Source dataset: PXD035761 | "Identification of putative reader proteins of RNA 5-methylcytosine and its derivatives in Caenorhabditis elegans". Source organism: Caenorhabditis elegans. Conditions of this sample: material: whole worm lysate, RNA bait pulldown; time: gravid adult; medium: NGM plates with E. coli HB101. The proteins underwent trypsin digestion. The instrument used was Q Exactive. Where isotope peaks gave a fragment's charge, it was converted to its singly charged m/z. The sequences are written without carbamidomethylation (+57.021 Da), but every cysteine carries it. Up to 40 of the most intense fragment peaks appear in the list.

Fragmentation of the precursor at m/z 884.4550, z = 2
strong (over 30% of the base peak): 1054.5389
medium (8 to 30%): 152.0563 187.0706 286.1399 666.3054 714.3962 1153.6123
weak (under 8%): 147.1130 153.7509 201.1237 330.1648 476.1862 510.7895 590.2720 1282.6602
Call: GEVSLEVPENPLDIEK
Certainty: very likely, 90%
Modified residues: none | Bond coverage: 7 of 15 | Taxon: Caenorhabditis elegans | Measured neutral mass: 1766.895 Da | Order taken from the database: G1-E2, S4-L5, P8-N10, P11-E15
Annotated peaks:
* 1054.5389 = y9
* 1153.6123 = y10
* 714.3962 = y6
* 286.1399 = b3
* 187.0706 = b2
* 666.3054 = internal PENPLD
* 1282.6602 = y11
* 330.1648 = internal SLE
* 201.1237 = internal SL
* 147.1130 = y1